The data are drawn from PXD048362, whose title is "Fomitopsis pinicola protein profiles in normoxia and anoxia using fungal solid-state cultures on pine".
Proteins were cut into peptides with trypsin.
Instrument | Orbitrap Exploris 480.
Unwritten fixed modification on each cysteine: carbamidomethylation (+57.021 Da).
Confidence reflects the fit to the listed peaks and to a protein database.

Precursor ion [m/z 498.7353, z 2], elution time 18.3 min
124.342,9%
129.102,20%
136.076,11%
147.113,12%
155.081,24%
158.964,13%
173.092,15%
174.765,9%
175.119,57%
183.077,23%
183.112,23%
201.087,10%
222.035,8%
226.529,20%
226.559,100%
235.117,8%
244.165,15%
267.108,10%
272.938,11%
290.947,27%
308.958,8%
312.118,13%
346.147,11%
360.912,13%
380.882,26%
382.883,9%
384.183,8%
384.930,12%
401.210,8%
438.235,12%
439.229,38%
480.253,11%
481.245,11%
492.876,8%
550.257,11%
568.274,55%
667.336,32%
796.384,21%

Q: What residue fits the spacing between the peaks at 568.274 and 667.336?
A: The observed gap, 99.062, agrees with the residue mass of valine (V), 99.068.

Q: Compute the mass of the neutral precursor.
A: Computed: 995.456 Da. Method: (m/z − 1.00728) × 2.

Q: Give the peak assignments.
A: y1 +R = 175.119, y3 +TY = 439.229, y4 +E = 568.274, y5 +V = 667.336, y6 +E = 796.384, b2 +EA = 201.087, y4-H2O = 550.257, b2-H2O = 183.077, b3-H2O = 312.118, a2 = 173.092, Y immonium = 136.076

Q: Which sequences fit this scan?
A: EAEVETYR, near certain

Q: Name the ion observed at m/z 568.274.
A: The m/z 568.274 peak is y4, meaning the last 4 residues (ETYR), charge 1+.

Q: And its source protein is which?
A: Glucose-6-phosphate isomerase (DAEQUDRAFT_727344, A0A165Q2B2, Daedalea quercina), residues 79 to 86 (other genes whose proteins hold it: 1).

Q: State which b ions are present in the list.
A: b2.